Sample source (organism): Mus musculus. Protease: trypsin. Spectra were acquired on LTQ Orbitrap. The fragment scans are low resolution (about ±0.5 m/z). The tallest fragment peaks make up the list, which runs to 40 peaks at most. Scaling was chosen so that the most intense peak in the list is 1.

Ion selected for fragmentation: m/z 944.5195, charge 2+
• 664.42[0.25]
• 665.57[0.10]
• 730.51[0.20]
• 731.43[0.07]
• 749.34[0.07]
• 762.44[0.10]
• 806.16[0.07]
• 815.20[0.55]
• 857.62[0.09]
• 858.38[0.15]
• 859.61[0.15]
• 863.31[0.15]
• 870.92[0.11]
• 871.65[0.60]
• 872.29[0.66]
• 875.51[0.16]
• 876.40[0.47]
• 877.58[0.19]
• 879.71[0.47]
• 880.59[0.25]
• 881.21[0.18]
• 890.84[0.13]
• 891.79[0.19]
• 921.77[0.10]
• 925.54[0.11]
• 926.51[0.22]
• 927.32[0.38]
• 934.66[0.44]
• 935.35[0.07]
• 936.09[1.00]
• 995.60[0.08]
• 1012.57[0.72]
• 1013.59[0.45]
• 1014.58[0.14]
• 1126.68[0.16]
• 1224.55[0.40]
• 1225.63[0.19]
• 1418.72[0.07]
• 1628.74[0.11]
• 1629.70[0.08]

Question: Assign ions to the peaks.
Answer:
664.42	y5
876.40	y7 +PD
1013.59	y8 +H
1126.68	y9 +L
1418.72	y11 +YE
762.44	b7
875.51	b8 +L
1012.57	b9 +H
1224.55	b11 +PD
1628.74	b14 +KYI
815.20	b14(2+)
871.65	b15(2+) +L
749.34	b13-18(2+)
806.16	b14-18(2+)
995.60	y8-18 or b9-17
935.35	prec-18(2+)
665.57	y5 iso1
877.58	y7 iso1
1014.58	y8 iso1
1225.63	b11 iso1
1629.70	b14 iso1

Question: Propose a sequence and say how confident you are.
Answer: LGGKNYELHPDKYILK [99%]

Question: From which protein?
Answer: Cathepsin D (Ctsd, P18242), residues 340 to 355; the same sequence is also encoded elsewhere (other genes: 1).

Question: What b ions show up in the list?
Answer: b7, b8, b9, b11, b14 and b15.

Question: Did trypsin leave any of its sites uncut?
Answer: Missed cleavage count: 2; located after K4 and K12.

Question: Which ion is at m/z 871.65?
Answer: Ion b15(2+) is the peak at m/z 871.65: the first 15 residues (LGGKNYELHPDKYIL), charge 2+.